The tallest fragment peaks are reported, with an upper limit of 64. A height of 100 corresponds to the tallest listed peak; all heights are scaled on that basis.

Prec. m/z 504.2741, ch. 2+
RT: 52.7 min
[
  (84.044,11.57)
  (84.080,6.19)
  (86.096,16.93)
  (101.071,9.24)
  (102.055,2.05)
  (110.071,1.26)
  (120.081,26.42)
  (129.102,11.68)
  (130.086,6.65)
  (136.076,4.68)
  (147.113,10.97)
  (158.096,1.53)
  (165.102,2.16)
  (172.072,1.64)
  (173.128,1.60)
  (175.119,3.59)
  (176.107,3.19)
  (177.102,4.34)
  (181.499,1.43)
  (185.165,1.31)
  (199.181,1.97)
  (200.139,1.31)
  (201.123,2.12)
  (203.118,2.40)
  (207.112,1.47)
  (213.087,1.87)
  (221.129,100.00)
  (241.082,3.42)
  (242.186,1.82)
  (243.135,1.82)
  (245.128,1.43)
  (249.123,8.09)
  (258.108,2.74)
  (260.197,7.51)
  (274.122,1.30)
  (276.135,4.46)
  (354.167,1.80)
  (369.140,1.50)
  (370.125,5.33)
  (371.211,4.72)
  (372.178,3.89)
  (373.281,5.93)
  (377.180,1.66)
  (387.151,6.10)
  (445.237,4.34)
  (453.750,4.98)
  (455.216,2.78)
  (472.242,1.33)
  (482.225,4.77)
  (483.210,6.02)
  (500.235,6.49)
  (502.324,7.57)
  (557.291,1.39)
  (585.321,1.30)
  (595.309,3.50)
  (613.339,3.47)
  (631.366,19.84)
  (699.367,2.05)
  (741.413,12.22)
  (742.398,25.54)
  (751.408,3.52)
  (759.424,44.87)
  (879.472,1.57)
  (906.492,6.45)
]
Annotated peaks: [(147.113, "y(1)"), (260.197, "y(2)"), (373.281, "y(3)"), (502.324, "y(4)"), (631.366, "y(5)"), (759.424, "y(6)"), (906.492, "y(7)"), (453.750, "y(7)^2"), (249.123, "b(2)"), (377.180, "b(3)"), (129.102, "y(1)-18"), (130.086, "y(1)-17"), (242.186, "y(2)-18"), (741.413, "y(6)-18"), (742.398, "y(6)-17"), (371.211, "y(6)-18^2"), (445.237, "y(7)-17^2"), (221.129, "a(2)"), (243.135, "int(EL)"), (258.108, "int(QE)"), (276.135, "int(FQ)"), (354.167, "int(EEL-18)"), (369.140, "int(QEE-18)"), (372.178, "int(EEL)"), (387.151, "int(QEE)"), (500.235, "int(QEEL)"), (84.044, "E-18 immonium"), (84.080, "K-17 immonium"), (86.096, "L/I immonium"), (101.071, "Q immonium"), (102.055, "E immonium"), (120.081, "F immonium")]
Ranking:
* TFQEELLK, confident
Modified residues: none
Theoretical neutral mass: 1006.5335 Da
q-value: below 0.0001
From protein: Long chain acyl-CoA synthetase 9 (KIW84_061175, A0A9D5A3T3)
Location: 683-690
Species: Pisum sativum
Precursor neutral mass: 1006.534 Da
Residues the ladder does not order: none

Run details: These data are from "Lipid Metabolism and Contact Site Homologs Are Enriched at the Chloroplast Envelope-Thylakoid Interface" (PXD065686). Sample origin: Lathyrus oleraceus. Conditions of this sample: material: chloroplast membrane fraction; extract: sucrose gradient membrane fraction, in-gel tryptic digest. Digestion of the proteins employed trypsin. Spectra from Orbitrap Eclipse.